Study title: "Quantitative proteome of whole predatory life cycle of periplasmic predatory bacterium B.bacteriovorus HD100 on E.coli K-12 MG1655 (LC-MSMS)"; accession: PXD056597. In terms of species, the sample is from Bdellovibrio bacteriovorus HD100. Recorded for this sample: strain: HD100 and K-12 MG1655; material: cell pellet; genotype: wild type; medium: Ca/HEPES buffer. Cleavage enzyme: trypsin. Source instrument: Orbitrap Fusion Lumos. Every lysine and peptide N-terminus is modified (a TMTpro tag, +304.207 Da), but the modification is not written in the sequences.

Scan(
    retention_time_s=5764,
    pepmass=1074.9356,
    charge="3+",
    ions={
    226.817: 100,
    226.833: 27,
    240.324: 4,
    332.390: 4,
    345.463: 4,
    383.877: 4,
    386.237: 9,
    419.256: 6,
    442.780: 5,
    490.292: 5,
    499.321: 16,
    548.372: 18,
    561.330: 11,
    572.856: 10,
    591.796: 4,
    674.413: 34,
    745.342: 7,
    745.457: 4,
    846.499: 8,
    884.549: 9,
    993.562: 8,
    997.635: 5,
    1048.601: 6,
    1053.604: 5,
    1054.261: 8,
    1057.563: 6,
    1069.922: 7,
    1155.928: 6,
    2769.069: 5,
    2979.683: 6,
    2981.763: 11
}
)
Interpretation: NAALPILFSTLLAEGNHVFTNM[Oxidation]PK
P(correct): 0.90
Chemical formula: C135[13C]14H238N32[15N]4O40S; Theoretical neutral mass: 3221.7768 Da; Error: +2.5 ppm; Matched intensity: 32%; Bonds covered: 8 of 23; Organism: Bdellovibrio bacteriovorus; Measured neutral mass: 3221.785 Da
Peak labels: b1+ at 419.256, b2+ at 490.292, y2+ at 548.372, b3+ at 561.330, b4+ at 674.413, y5-CH4SO+ at 846.499, b6+ at 884.549, y6-CH4SO+ at 993.562, b7+ at 997.635, p-CH4SO+++ at 1053.604, y6+ at 1057.563